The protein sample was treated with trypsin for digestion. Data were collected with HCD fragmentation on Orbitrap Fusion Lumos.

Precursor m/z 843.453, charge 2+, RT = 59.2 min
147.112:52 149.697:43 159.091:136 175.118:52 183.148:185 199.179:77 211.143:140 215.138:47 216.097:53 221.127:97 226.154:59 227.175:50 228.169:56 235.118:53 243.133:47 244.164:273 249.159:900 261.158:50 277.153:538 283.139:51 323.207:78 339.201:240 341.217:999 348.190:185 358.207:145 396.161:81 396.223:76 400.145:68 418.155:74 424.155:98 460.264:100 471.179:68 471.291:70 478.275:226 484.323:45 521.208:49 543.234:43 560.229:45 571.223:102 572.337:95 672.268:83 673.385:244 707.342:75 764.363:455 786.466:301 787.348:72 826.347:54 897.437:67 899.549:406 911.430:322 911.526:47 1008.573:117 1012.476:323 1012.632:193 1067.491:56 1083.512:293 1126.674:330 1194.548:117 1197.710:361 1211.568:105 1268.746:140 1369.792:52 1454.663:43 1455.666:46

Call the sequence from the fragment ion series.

The neutral mass of the precursor (m/z 843.453, 2+) is 1684.891 Da.

y series, read from the C-terminus, starting from water plus a proton (19.018):
y1 147.112: +128.094 = K
y2 244.164: +97.052 = P
y? 358.207: +114.043 = a mass that would fit N, or G + G
y? 471.291: +113.084 = L/I
y? 572.337: +101.046 = T
y? 673.385: +101.048 = T
y? 786.466: +113.081 = L/I
y? 899.549: +113.083 = L/I
y? 1012.632: +113.083 = L/I
y? 1126.674: +114.042 = N
y? 1197.710: +71.036 = A
y? 1268.746: +71.036 = A
y? 1369.792: +101.046 = T
Beyond the last y ion, up to the whole peptide (MH+): 316.11 = a gap (residues unknown)

b ladder, starting at 1.007 for a proton, read from the N-terminus:
b? 418.155: +417.148 = a gap (residues unknown)
b? 560.229: +142.074 = a mass that would fit A + A
b? 787.348: +227.119 = a gap (could be A + R, or L/I + N, or Q + V, in either order)

Together the steps give [316.11]TAANLLLTTL[114.043]PK, with each open stretch written as its mass. Any L could be I.

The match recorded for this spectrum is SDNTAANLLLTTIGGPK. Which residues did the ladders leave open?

SDN accounts for the 316.11 gap (calc. 316.102).
GG accounts for the 114.043 gap (calc. 114.043).
Its calculated mass is 1684.900 Da, and the precursor gives 1684.891.

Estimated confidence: very high, 99%
What each peak is: 147.112 y1 | 226.154 y2-H2O | 244.164 y2 | 341.217 internal NLL | 358.207 y4 | 400.145 b4-H2O | 418.155 b4 | 471.179 b5-H2O | 471.291 y5 | 560.229 b6 | 572.337 y6 | 673.385 y7 | 786.466 y8 | 787.348 b8 | 899.549 y9 | 1012.632 y10 | 1126.674 y11 | 1197.710 y12 | 1268.746 y13 | 1369.792 y14